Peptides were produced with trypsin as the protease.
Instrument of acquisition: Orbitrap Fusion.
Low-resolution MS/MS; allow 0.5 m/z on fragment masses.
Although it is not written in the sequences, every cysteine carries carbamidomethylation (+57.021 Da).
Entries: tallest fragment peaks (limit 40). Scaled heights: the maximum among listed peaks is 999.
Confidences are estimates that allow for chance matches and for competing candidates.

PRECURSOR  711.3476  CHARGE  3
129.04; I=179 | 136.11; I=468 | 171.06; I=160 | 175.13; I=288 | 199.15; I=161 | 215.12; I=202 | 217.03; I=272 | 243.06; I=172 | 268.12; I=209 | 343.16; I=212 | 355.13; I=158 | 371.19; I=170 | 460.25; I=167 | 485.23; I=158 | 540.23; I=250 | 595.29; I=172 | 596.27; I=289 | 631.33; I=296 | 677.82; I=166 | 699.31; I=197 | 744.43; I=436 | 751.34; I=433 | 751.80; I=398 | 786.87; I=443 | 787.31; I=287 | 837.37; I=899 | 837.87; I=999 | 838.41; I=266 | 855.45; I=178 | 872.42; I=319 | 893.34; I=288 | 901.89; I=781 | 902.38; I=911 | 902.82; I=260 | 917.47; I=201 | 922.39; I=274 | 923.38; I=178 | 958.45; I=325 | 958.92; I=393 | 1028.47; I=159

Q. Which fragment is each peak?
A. {"y1": 175.13, "y4": 540.23, "y8": 922.39, "y10^2": 596.27, "y12^2": 751.34, "y13^2": 786.87, "y14^2": 837.87, "y15^2": 902.38, "y16^2": 958.92, "b2": 217.03, "b6": 631.33, "b2-H2O": 199.15, "y11^2 or y17^3": 677.82, "imm(Y)": 136.11}

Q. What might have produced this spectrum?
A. TDIETAFYLRPVGEYSDR 0.99

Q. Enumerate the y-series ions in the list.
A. y1, y4, y8, y10, y12, y13, y14, y15 and y16.

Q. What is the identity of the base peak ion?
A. Peak m/z 837.87 -> y14^2: the last 14 residues (TAFYLRPVGEYSDR), charge 2+.

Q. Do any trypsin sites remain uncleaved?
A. No missed cleavages.

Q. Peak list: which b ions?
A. b2 and b6.